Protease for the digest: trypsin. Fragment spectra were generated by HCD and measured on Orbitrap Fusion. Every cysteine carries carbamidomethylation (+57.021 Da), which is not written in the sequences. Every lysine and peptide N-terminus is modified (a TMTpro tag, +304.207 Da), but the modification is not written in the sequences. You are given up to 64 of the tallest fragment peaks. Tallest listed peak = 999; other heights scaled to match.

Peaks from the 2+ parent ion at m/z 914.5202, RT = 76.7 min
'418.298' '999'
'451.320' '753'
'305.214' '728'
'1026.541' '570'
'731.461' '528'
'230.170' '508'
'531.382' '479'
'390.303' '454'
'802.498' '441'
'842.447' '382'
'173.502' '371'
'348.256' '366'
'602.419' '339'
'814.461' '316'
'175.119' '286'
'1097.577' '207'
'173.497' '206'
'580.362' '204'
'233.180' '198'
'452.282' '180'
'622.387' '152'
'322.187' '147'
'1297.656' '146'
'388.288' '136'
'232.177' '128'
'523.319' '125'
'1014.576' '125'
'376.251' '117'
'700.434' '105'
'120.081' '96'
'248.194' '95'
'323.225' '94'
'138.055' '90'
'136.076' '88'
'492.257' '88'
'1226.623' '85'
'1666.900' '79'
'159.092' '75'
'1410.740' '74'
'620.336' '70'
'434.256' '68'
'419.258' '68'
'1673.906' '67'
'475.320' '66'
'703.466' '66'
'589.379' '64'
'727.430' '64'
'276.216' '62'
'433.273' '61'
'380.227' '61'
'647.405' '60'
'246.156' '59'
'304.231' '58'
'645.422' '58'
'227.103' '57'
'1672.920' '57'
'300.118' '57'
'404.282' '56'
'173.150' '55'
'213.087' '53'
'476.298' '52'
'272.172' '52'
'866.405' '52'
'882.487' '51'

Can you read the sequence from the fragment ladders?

Taking the precursor at m/z 914.5202 with its charge of 2+, we get a neutral mass of 1827.026 Da.

y series from the C-terminal end, starting value H2O + H+ (19.018):
y1 451.320: +432.302 = K(+304.21)
y2 580.362: +129.042 = E
y3 727.430: +147.068 = F
y4 814.461: +87.031 = S
y6 1026.541: +212.080 = maybe D + P; order not shown
y7 1097.577: +71.036 = A
y8 1226.623: +129.046 = E
y9 1297.656: +71.033 = A
y10 1410.740: +113.084 = L/I
From: last y ion; to: whole peptide (MH+); difference: 417.29 = L/I with the terminal +304.21

b series, N-terminal end first, starting from the mass of a proton (1.007):
b1 418.298: +417.291 = L/I with the terminal +304.21
b2 531.382: +113.084 = L/I
b3 602.419: +71.037 = A
b4 731.461: +129.042 = E
b5 802.498: +71.037 = A
b7 1014.576: +212.078 = maybe D + P; order not shown

That gives LLAEA(212.078 Da)SFEK; these steps do not settle the rest. Leu and Ile weigh the same, so both are written L.

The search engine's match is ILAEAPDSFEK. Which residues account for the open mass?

Gap 212.078 -> PD (212.080)
The whole peptide comes to 1827.028 Da, against 1827.026 measured.

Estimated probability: 0.99
Fragment ions: 120.08: imm. F, 213.09: int. PD, 300.12: int. PDS, 305.21: intact tag, 390.30: a1, 418.30: b1, 451.32: y1, 531.38: b2, 580.36: y2, 602.42: b3, 703.47: a4, 727.43: y3, 731.46: b4, 802.50: b5, 814.46: y4, 1014.58: b7, 1026.54: y6, 1097.58: y7, 1226.62: y8, 1297.66: y9, 1410.74: y10